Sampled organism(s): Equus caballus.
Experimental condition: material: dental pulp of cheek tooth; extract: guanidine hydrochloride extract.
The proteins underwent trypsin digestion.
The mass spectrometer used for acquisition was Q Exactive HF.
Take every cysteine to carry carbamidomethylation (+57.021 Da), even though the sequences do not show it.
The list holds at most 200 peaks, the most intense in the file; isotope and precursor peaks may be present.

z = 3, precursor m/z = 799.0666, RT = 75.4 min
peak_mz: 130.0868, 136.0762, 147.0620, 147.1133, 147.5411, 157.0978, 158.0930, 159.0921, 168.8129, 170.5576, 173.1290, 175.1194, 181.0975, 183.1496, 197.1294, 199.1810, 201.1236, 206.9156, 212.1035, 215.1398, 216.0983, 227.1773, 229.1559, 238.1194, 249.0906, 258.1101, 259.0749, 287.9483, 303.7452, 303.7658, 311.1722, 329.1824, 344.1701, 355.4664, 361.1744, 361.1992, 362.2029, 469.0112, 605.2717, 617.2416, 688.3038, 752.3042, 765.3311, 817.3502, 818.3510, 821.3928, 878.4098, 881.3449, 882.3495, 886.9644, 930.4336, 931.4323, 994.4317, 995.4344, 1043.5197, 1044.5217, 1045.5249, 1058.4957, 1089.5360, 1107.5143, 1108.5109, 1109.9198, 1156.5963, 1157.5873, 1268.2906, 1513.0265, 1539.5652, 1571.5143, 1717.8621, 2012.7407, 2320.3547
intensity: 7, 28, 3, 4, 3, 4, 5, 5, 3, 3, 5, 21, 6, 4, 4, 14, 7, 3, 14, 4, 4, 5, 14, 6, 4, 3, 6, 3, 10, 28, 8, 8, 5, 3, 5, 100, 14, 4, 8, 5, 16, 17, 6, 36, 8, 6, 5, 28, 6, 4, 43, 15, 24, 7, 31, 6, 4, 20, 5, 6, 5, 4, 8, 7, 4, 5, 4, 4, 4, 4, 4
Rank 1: ISQLTMM(ox)GPTVLLIEM(ox)EDWR (50%); alternatively ISQLTM(ox)MGPTVLLIEM(ox)EDWR (45%)
Precursor neutral mass: 2394.178 Da
Assigned peaks (best match):
m/z 175.1194: y1
m/z 361.1992: y2
m/z 605.2717: y4
m/z 752.3042: y5
m/z 881.3449: y6
m/z 994.4317: y7
m/z 1107.5143: y8
m/z 201.1236: b2
m/z 329.1824: b3
m/z 821.3928: b7
m/z 878.4098: b8
m/z 158.0930: y1-NH3
m/z 344.1701: y2-NH3
m/z 688.3038: y5-CH4SO
m/z 817.3502: y6-CH4SO
m/z 930.4336: y7-CH4SO
m/z 1043.5197: y8-CH4SO
m/z 1156.5963: y9-CH4SO
m/z 311.1722: b3-H2O
m/z 1058.4957: b10-H2O
m/z 173.1290: a2
m/z 197.1294: internal LT-H2O
m/z 199.1810: internal LL-CO
m/z 215.1398: internal LT
m/z 216.0983: internal SQ
m/z 227.1773: internal LL
m/z 159.0921: W immonium
m/z 362.2029: y2 isotope
m/z 818.3510: y6-CH4SO isotope
m/z 882.3495: y6 isotope
m/z 931.4323: y7-CH4SO isotope
m/z 995.4344: y7 isotope
m/z 1044.5217: y8-CH4SO isotope
m/z 1045.5249: y8-CH4SO 2nd isotope
m/z 1108.5109: y8 isotope